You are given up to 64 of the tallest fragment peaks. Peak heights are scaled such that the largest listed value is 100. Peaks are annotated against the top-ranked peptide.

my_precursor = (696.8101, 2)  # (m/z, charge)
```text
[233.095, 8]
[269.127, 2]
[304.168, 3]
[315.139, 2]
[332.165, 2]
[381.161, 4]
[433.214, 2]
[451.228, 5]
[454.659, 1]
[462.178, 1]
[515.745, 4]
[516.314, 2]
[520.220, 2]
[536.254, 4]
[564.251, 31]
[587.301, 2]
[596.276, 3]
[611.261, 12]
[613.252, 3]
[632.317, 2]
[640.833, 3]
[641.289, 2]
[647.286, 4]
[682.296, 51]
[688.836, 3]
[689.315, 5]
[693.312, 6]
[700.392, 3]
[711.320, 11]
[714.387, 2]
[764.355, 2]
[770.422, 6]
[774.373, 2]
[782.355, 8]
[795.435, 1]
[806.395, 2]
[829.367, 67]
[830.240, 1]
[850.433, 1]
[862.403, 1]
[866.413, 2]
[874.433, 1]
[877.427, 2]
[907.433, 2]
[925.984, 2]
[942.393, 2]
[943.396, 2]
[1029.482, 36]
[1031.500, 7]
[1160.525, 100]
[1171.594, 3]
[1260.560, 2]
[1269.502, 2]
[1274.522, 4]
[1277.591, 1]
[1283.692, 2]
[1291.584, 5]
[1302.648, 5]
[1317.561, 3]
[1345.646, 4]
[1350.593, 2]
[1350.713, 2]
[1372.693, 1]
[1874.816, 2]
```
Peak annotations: 233.095 is b2, 304.168 is int MK(lac)-28, 332.165 is int MK(lac), 433.214 is y3-18, 451.228 is y3, 536.254 is a4, 564.251 is b4, 611.261 is y4, 682.296 is y5, 693.312 is b5-18, 711.320 is b5, 764.355 is b6-18, 782.355 is b6, 829.367 is y6, 942.393 is b7, 943.396 is b7 isotope, 1029.482 is y7, 1160.525 is y8, 1274.522 is y9-17
Leading candidate: TMMK(lac)FAC(cam)FER
Match confidence: 0.90
Mods: lactylation on K4 and carbamidomethylation on C7
Precursor error: +1.5 ppm
Intensity explained: 76%
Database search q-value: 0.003
Observed mass: 1391.606 Da
Cleavage: one end was not made by the enzyme
Residues the ladder does not order: T1-M2, F8-R10

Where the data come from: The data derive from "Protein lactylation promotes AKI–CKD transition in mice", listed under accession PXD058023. Derived from Mus musculus. The sample: material: kidney. The protein sample was treated with trypsin for digestion. Tandem mass spectra were obtained on timsTOF Pro. Fragments with a clear isotope pattern were recalculated as singly charged ions.